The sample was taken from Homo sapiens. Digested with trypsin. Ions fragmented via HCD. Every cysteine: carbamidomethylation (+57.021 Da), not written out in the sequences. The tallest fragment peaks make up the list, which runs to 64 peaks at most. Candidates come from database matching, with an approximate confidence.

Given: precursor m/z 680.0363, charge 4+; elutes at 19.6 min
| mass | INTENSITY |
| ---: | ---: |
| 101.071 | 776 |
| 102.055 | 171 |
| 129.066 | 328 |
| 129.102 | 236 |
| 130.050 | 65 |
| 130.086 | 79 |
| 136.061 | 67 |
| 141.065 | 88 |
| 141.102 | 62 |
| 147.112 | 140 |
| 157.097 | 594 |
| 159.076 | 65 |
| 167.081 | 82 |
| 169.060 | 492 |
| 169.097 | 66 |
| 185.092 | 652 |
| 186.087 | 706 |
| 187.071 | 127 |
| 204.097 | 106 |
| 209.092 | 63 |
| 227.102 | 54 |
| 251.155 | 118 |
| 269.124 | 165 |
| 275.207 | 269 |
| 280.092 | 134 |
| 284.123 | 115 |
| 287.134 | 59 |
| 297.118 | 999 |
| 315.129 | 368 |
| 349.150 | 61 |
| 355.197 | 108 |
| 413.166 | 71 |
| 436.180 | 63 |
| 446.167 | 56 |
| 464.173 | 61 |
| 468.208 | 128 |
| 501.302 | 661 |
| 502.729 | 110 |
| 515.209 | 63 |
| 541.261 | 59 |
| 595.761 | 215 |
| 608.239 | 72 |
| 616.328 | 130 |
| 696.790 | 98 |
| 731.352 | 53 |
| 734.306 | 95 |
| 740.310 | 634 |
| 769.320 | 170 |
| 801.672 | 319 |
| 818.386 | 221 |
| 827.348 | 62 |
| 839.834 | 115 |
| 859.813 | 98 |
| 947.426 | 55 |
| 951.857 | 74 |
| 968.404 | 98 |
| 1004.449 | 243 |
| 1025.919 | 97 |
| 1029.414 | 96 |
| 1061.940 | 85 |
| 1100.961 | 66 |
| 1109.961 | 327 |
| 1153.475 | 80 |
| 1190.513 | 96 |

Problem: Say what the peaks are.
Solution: 147.112 [y1 +K]; 275.207 [y2 +K]; 501.302 [y4 +PE]; 251.155 [y4^2]; 616.328 [y5 +D]; 731.352 [y6 +D]; 818.386 [y7 +S]; 947.426 [y8 +E]; 1004.449 [y9 +G]; 502.729 [y9^2]; 1190.513 [y11 +GE]; 595.761 [y11^2]; 696.790 [y13^2 +SD]; 839.834 [y16^2 +GND]; 968.404 [y18^2 +EK]; 1025.919 [y19^2 +D]; 1109.961 [y21^2 +PA]; 740.310 [y21^3]; 1153.475 [y22^2 +S]; 769.320 [y22^3]; 801.672 [y23^3 +P]; 187.071 [b2 +EG]; 315.129 [b3 +Q]; 129.102 [y1-H2O]; 130.086 [y1-NH3]; 1100.961 [y21-H2O^2]; 169.060 [b2-H2O]; 297.118 [b3-H2O]; 102.055 [a1]; 159.076 [a2]; 287.134 [a3]; 141.102 [PA-CO internal]; 157.097 [PS-CO internal]; 167.081 [PS-H2O internal]; 169.097 [PA internal]; 185.092 [PS internal]; 186.087 [GQ internal]; 209.092 [PE-H2O internal]; 227.102 [PE internal]; 284.123 [PAD internal]; 355.197 [PEK internal]; 413.166 [PADE internal]; 468.208 [PSPAD internal]; 541.261 [PADEK internal]; 101.071 [imm(Q)]

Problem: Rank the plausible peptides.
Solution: EGQPSPADEKGNDSDGEGESDDPEKK
How sure: secure, 99%

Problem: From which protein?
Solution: Vacuolar protein sorting-associated protein 4B (VPS4B, O75351), residues 89 to 114.

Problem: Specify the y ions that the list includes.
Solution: y1, y2, y4, y5, y6, y7, y8, y9, y11, y13, y16, y18, y19, y21, y22 and y23.

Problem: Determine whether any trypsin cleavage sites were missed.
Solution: Yes; the enzyme missed 2, after K10 and K25.